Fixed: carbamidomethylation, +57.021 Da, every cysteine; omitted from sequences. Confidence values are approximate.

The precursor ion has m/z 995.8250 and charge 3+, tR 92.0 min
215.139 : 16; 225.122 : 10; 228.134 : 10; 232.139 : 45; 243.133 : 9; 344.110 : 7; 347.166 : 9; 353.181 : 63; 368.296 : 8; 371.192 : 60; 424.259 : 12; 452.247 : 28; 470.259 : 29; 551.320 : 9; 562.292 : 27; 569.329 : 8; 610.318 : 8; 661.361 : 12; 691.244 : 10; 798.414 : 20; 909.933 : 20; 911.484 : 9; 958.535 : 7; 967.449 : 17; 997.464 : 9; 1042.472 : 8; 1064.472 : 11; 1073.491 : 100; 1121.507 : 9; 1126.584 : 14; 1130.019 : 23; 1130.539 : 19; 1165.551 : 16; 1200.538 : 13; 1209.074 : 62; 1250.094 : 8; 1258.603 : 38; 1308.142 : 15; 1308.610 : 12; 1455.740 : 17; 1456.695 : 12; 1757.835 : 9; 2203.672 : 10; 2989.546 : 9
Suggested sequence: EIQVVSALPDDFTDNSQGSAIHVSKDGR
Est. probability: 0.99
Modifications: none
Explained intensity: 80%
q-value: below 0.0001
Source protein: 6-phosphogluconolactonase (BATR1942_04190, A0ABN3Z899)
Taxon: Bacillus atrophaeus
Order not shown by the fragments: E1-I2, P9-D10, F12-D14, N15-Q17, G18-I21, S24-K25, G27-R28
Interpreted peaks:
215.139,a(2)
225.122,b(2)-H2O
228.134,int. QV
232.139,y(2)
243.133,b(2)
347.166,y(3)
353.181,b(3)-H2O
371.192,b(3)
452.247,b(4)-H2O
470.259,b(4)
551.320,b(5)-H2O
562.292,y(5)
569.329,b(5)
661.361,y(6)
798.414,y(7)
909.933,y(17)++
967.449,y(18)++
1073.491,y(20)++
1121.507,y(21)-NH3++
1126.584,y(11)
1130.019,y(21)++
1165.551,y(22)++
1209.074,y(23)++
1250.094,y(24)-NH3++
1258.603,y(24)++
1308.142,y(25)++
1455.740,y(14)

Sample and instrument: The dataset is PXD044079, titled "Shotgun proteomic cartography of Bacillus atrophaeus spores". Source species: Bacillus atrophaeus ATCC 9372. Shotgun proteomics was used to catalogue the proteome of Bacillus atrophaeus spores, a biological indicator used to test decontamination procedures. Four spore protein samples were analysed. Sample conditions: strain: ATCC 9372; material: spores; extract: SDS-PAGE single band, trypsin digest. The digesting enzyme was trypsin. The instrument was Q Exactive HF.